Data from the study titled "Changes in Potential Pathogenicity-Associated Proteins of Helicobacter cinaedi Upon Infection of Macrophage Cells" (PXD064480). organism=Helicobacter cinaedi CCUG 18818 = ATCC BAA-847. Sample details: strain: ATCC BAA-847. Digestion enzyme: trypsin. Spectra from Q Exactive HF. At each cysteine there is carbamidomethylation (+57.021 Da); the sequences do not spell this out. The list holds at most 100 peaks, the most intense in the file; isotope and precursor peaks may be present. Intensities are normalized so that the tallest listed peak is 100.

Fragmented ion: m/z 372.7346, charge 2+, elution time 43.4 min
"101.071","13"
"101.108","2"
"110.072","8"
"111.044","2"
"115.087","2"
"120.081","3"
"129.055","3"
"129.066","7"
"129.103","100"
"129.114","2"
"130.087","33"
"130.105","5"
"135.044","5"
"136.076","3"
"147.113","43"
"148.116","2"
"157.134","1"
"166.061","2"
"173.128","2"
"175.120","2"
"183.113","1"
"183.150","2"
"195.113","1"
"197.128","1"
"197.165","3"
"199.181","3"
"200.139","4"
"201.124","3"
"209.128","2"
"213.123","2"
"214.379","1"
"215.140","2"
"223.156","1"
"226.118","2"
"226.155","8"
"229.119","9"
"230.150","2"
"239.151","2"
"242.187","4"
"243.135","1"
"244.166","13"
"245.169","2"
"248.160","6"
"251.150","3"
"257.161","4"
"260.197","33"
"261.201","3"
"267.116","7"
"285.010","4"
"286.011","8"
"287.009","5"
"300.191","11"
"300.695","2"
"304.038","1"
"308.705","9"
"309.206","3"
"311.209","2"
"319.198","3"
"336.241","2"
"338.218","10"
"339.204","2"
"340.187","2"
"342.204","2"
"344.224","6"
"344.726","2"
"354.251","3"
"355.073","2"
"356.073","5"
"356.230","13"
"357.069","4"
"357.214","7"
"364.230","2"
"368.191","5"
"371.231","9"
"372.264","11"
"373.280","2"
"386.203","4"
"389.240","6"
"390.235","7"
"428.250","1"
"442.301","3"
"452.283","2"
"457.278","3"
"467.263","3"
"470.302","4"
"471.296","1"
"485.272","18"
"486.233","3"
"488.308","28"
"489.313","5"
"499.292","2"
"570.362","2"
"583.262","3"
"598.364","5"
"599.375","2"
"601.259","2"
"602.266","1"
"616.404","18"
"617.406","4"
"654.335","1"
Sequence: GAKVEIK
Confidence in the match: high, 99%
Mods: none
Chemical formula: C33H61N9O10
Precursor mass error: +0.7 ppm
Explained intensity: 69%
Cleavages seen: 6 of 6
Protein: Large ribosomal subunit protein bL12 (rplL, A0AAI8MNQ1)
Residues: 118-124
Cleavage: one end was not made by the enzyme
Residues whose order the peaks leave open: none
Peak labels: 101.071 (a2), 101.108 (immonium K), 129.066 (b2), 129.103 (y1-H2O), 130.087 (y1-NH3), 130.105 (y1-H2O isotope), 147.113 (y1), 148.116 (y1 isotope), 200.139 (int AK), 201.124 (int VE-CO), 215.140 (int EI-CO), 229.119 (int VE), 239.151 (b3-H2O), 242.187 (y2-H2O), 243.135 (int EI), 257.161 (b3), 260.197 (y2), 261.201 (y2 isotope), 300.191 (y5-NH3++), 300.695 (y5-NH3++ isotope), 308.705 (y5++), 309.206 (y5++ isotope), 338.218 (b4-H2O), 339.204 (b4-NH3), 342.204 (int VEI), 344.224 (y6++), 344.726 (y6++ isotope), 356.230 (b4), 357.214 (int KVE), 371.231 (y3-H2O), 389.240 (y3), 428.250 (int AKVE), 457.278 (a5), 467.263 (b5-H2O), 470.302 (y4-H2O), 485.272 (b5), 488.308 (y4), 489.313 (y4 isotope), 616.404 (y5), 617.406 (y5 isotope)